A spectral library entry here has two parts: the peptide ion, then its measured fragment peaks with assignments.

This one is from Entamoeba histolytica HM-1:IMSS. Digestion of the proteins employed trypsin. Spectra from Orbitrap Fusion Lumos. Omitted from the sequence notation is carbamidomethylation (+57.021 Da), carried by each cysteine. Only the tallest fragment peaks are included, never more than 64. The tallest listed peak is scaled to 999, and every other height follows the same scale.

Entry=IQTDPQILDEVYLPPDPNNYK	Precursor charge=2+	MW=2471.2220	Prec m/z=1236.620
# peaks
198.124 | 16 (int. PQ-28)
225.124 | 16 (b2-17)
226.119 | 92 (int. PQ)
242.150 | 86 (b2)
244.213 | 15
272.171 | 13
310.140 | 21 (int. PPD)
311.210 | 12
339.203 | 83 (int. PQI)
345.141 | 12 (int. QTD)
424.219 | 16 (y3)
442.194 | 22 (int. QTDP)
452.287 | 51 (int. PQIL)
454.229 | 20 (int. DPQI)
458.227 | 34 (b4)
489.209 | 15 (int. PNNY)
507.212 | 12 (int. DEVY)
553.227 | 13
555.278 | 37 (b5)
567.314 | 66 (int. PQILD)
618.289 | 19 (y5-17)
620.292 | 18
635.316 | 295 (y5)
648.301 | 12
665.324 | 22 (b6-18)
666.313 | 25 (b6-17)
668.362 | 23
682.338 | 19
683.337 | 54 (b6)
696.356 | 27 (int. PQILDE)
733.377 | 13
750.342 | 25 (y6)
770.352 | 13
778.410 | 16 (b7-18)
779.400 | 22 (b7-17)
781.442 | 12
795.424 | 36
796.420 | 68 (b7)
798.342 | 31
816.351 | 38
847.392 | 54 (y7)
909.505 | 34 (b8)
912.433 | 20
926.438 | 59 (y8-18)
927.424 | 115 (y8-17)
944.446 | 999 (y8)
958.487 | 24
1011.493 | 22
1040.498 | 11 (y9-17)
1057.528 | 84 (y9)
1071.570 | 17
1139.556 | 16
1153.578 | 33 (b10)
1220.598 | 49 (y10)
1252.639 | 19 (b11)
1253.651 | 19 (b11 13C)
1319.665 | 19 (y11)
1415.712 | 23 (b12)
1430.684 | 15 (y12-18)
1448.707 | 20 (y12)
1563.730 | 48 (y13)
1676.814 | 42 (y14)
1789.901 | 12 (y15)
2015.013 | 18 (y17)
Match confidence: 0.99

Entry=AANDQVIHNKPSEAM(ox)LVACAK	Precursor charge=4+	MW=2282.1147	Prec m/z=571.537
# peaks
173.092 | 139
175.119 | 86
181.097 | 67
185.092 | 61
185.165 | 71
186.088 | 78
187.144 | 136
199.181 | 142
200.140 | 70 (y2-18)
201.124 | 84 (y2-17)
209.092 | 70
215.139 | 84
218.150 | 116 (y2)
226.118 | 64
227.176 | 61
228.170 | 194
230.077 | 90
244.093 | 120
244.165 | 63
244.213 | 355
251.151 | 106
268.165 | 375
286.176 | 111
300.203 | 126
358.136 | 197 (int. NDQ)
378.180 | 183 (y3)
390.210 | 59
415.230 | 61
425.241 | 75
449.218 | 429 (y4)
457.206 | 83 (int. NDQV)
457.763 | 176
521.811 | 118
539.206 | 59
544.271 | 63
548.285 | 358 (y5)
596.788 | 110 (y11^2+)
645.319 | 426
655.342 | 63
661.370 | 298 (y6)
663.318 | 94
667.328 | 80
676.675 | 77
693.021 | 97
694.341 | 96
701.379 | 62
702.438 | 61
708.682 | 78
714.350 | 228 (y19^3+)
718.357 | 97
732.355 | 97
738.035 | 85 (y20^3+)
744.390 | 704
754.389 | 92 (y14-64^2+)
754.887 | 107 (y14-64^2+ 13C)
786.385 | 249 (y14^2+)
842.929 | 116 (y15^2+)
857.473 | 509
879.443 | 60 (y8)
892.966 | 59
914.518 | 999
970.553 | 124
1128.567 | 110 (y11-64)
1192.573 | 140 (y11)
Match confidence: 0.99

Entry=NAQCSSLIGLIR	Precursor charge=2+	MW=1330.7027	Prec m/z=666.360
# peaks
141.066 | 103
143.118 | 119 (int. IG-28)
147.113 | 162
158.092 | 353 (a2)
159.091 | 82
171.113 | 59 (int. IG)
173.128 | 55 (int. SL-28)
175.119 | 332 (y1)
181.097 | 70
183.077 | 49
183.149 | 52
185.165 | 50
186.087 | 216 (b2)
197.128 | 60
200.103 | 64 (int. AQ)
201.123 | 60 (int. SL)
203.114 | 68
215.139 | 107
216.098 | 57
243.134 | 61
244.213 | 463
246.157 | 54
249.160 | 270
272.070 | 57
277.155 | 90
280.093 | 61
288.203 | 110 (y2)
289.097 | 52 (int. QC)
292.129 | 86
297.119 | 80 (b3-17)
300.203 | 235
314.146 | 275 (b3)
341.218 | 112
359.029 | 63
405.213 | 64
419.069 | 102
446.236 | 88
458.309 | 472 (y4)
487.234 | 57
518.737 | 79
564.813 | 273 (y10-18^2+)
571.393 | 304 (y5)
593.273 | 72
603.315 | 75
657.362 | 70
676.341 | 143
684.477 | 182 (y6)
713.905 | 85
729.412 | 112
740.338 | 138
770.447 | 109
771.511 | 269 (y7)
805.964 | 51
806.467 | 63
858.540 | 644 (y8)
862.420 | 237
926.418 | 163
973.450 | 60
990.477 | 125
1018.570 | 999 (y9)
1054.474 | 80
1129.604 | 138 (y10-17)
1146.630 | 302 (y10)
1227.650 | 90
Match confidence: 0.99